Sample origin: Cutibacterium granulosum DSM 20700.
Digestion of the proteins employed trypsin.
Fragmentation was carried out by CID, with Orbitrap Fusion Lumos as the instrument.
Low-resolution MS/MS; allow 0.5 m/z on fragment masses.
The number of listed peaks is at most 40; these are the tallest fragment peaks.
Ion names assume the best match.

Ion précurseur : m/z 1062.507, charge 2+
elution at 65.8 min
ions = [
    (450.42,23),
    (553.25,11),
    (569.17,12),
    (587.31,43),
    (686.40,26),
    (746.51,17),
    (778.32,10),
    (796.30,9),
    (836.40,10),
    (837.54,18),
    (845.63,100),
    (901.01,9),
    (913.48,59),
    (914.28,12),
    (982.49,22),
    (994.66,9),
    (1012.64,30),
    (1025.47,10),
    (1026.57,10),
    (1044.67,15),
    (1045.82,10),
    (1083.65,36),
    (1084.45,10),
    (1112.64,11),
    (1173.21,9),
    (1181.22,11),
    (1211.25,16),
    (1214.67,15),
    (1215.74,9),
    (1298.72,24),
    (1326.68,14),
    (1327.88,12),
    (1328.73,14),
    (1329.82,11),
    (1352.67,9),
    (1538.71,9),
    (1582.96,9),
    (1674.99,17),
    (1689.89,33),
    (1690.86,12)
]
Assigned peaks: 450.42 (y4), 587.31 (y5), 686.40 (y6), 913.48 (y8), 1012.64 (y9), 1083.65 (y10), 1214.67 (y11), 1328.73 (y12), 746.51 (y13^2), 1689.89 (y15), 845.63 (y15^2), 796.30 (b7), 1112.64 (b10), 1674.99 (b15), 994.66 (y9-H2O), 901.01 (y16-H2O^2), 778.32 (b7-H2O), 914.28 (y8 13C), 1084.45 (y10 13C), 1215.74 (y11 13C), 1329.82 (y12 13C), 1690.86 (y15 13C)
Candidate: SAFEPTYNMAVNLVHSMGR
Estimated confidence: almost certain, 99%
Modified residues: none
Bonds covered: 10 of 18
Observed mass: 2122.999 Da
Residues whose order the peaks leave open: S1-E4, P5-T6, N12-L13, S16-R19